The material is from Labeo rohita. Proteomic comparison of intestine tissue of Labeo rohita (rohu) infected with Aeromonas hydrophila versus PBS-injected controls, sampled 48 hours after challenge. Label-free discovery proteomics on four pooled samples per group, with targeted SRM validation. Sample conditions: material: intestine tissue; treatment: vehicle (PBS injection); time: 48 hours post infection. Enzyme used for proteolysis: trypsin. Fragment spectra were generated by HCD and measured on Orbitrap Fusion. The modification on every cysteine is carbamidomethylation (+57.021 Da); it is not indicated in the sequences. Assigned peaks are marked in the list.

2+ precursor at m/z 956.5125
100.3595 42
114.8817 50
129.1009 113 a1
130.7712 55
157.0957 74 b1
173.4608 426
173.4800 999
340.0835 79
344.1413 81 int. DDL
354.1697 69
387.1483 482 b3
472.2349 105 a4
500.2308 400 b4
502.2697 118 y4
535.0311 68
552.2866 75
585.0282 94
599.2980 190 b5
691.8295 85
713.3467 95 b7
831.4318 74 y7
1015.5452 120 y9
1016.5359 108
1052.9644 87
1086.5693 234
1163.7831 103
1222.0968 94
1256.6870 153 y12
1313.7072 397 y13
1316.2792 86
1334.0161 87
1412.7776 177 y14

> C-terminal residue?
K, that is, lysine.

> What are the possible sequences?
[Carbamyl]-IDDLVGGLAALSELHAFK (90%)